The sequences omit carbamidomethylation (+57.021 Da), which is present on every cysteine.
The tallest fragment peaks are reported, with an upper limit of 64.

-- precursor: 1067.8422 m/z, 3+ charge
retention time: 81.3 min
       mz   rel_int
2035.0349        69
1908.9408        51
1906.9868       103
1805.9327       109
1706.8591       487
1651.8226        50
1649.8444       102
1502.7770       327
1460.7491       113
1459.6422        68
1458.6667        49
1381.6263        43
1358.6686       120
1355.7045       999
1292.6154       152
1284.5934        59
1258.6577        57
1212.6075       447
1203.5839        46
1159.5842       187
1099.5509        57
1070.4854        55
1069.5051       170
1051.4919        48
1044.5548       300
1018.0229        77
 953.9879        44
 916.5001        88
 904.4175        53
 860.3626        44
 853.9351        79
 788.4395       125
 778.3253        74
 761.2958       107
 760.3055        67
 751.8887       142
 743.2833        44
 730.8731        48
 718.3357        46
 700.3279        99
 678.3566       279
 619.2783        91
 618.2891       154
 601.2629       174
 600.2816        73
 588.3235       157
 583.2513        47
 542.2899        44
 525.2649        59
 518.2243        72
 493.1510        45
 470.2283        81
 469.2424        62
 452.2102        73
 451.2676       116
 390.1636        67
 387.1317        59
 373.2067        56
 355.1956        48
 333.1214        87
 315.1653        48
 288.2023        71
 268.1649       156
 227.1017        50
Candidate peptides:
* ATISNMCPEYGATVGFFPVDQQSLHYLR, very high
Formula: C143H213N37O43S2
Monoisotopic mass: 3200.5059 Da
Precursor mass error: -0.4 ppm
Bond coverage: 20 of 27
Protein: Cytoplasmic aconitate hydratase (A0A7M7TAC9)
Organism: Nasonia vitripennis
Residues whose order the peaks leave open: A1-I3, N5-M6, P8-E9, G11-A12, S23-L24, L27-R28
Peak assignments: y11 (1355.70), y14 (1706.86), y21++ (1212.61), y12 (1502.78), y8 (1044.55), y11++ (678.36), y9 (1159.58), b6-NH3 (601.26), y4 (588.32), b3-H2O (268.16), b6 (618.29), y22++ (1292.62), y12++ (751.89), y6 (788.44), y3 (451.27), y15 (1805.93), b7-NH3 (761.30), y16 (1906.99), y13 (1649.84), y7 (916.50), int. SNM (333.12), b5-NH3 (470.23), y14++ (853.94), y18++ (1018.02), b7 (778.33), b6-H2O (600.28), int. PEYGA (518.22), y2 (288.20), y18 (2035.03), b7-H2O (760.31), int. PEY (390.16), b5-H2O (469.24), int. CPE (387.13), y10 (1258.66), y19++ (1099.55), b4 (373.21), int. PE (227.10), y25++ (1458.67), int. ISN (315.17), b4-H2O (355.20), y21-H2O++ (1203.58), int. SNMC (493.15), y16++ (953.99)

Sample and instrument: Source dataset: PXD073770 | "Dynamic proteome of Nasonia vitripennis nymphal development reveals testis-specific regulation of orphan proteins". This one is from Nasonia vitripennis. Digested with trypsin. Instrument used: Q Exactive HF.